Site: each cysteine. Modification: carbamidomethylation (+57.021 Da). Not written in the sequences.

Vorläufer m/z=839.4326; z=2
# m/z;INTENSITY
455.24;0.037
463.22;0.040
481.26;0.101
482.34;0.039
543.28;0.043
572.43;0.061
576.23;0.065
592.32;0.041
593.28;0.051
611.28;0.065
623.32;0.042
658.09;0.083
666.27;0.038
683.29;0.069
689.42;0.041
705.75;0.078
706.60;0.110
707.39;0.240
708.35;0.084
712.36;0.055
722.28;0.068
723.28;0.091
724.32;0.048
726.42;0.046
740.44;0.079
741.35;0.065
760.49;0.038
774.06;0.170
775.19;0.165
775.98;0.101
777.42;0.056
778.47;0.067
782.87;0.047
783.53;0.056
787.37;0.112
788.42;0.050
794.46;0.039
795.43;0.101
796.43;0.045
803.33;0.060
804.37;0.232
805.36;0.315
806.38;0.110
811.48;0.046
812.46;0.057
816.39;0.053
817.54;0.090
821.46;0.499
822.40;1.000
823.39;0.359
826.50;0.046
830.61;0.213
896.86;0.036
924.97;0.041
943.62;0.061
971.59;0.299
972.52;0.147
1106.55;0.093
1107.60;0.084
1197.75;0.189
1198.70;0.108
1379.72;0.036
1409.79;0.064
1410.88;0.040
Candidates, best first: {"KGISSVYVHPEPDHL": "very high, 99%"}
Calculated mass: 1676.8522 Da
Precursor mass error: -0.9 ppm
Explained intensity: 31%
Protein match: Cation efflux family protein (NWMN_2316, A0A0H3KEV2)
Residues: 274-288
Taxon: Staphylococcus aureus
Measured neutral mass: 1676.851 Da
Annotated peaks:
971.59 → b9
707.39 → y6
830.61 → precursor-18^2
1197.75 → b11
774.06 → b14^2
972.52 → b9+i
1198.70 → b11+i
481.26 → y4
1106.55 → y9
817.54 → b8-17
708.35 → y6+i
1409.79 → b13
572.43 → b6
593.28 → y5-17
826.50 → y7-18
592.32 → y5-18
689.42 → y6-18
1410.88 → b13+i
482.34 → y4+i
455.24 → b5-18
1379.72 → y12

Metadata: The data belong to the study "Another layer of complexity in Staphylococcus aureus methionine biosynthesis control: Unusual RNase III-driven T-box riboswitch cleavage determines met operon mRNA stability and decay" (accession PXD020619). Sample source (organism): Staphylococcus aureus subsp. aureus str. Newman. The sample: strain: Newman; material: cells; medium: chemically defined medium without methionine; treatment: methionine addition after methionine deprivation; dose: 10 mM methionine; time: 240 min after methionine addition; method: Orbitrap Elite, label-free. Digestion of the proteins employed trypsin. Spectra were acquired by CID fragmentation. Fragment masses are of low resolution, good to about 0.5 m/z.